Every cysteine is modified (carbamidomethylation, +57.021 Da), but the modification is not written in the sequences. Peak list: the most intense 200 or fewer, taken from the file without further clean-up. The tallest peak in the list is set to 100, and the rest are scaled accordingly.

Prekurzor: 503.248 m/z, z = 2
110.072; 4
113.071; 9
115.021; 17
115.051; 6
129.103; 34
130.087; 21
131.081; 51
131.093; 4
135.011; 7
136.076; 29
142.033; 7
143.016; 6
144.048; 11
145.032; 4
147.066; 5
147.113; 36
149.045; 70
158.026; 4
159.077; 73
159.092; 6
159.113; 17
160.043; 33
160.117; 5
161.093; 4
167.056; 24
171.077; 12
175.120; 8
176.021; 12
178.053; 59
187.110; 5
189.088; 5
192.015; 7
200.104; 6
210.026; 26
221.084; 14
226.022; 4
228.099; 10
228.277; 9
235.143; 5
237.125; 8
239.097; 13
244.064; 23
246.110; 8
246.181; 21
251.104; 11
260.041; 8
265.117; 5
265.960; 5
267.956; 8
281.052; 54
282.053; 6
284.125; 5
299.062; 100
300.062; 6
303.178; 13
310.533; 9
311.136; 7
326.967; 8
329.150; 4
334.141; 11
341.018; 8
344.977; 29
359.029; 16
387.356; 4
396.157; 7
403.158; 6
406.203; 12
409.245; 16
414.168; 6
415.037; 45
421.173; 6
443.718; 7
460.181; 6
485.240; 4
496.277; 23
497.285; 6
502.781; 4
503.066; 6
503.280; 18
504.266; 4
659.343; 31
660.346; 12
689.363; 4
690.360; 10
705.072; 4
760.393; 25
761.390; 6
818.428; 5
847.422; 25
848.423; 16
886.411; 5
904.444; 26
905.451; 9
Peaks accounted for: b2 at 159.077, a2 at 131.081, y1 at 147.113, y1-H2O at 129.103, y5 at 659.343, Imm-Y at 136.076, y8 at 904.444, y7 at 847.422, y6 at 760.393, y4 at 496.277, y2 at 246.181, y1-NH3 at 130.087, y7 iso1 at 848.423, y3 at 409.245, y5 iso1 at 660.346, b3-H2O at 228.099, y8 iso1 at 905.451, b3 at 246.110, YSY-H2O internal at 396.157, y8-H2O++ at 443.718, y4 iso1 at 497.285, YSY internal at 414.168, y6 iso1 at 761.390, b4-H2O at 329.150
Proposed sequence: TGSTYSYVK
Reliability: very strong
Close rivals: none close
Mods: none; Formula: C45H68N10O16; Explained intensity: 36%; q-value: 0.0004

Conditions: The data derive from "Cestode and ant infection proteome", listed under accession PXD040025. Sample source (organism): Temnothorax nylanderi. Digestion protease: trypsin. Spectra were acquired by HCD fragmentation; the instrument was Q Exactive HF.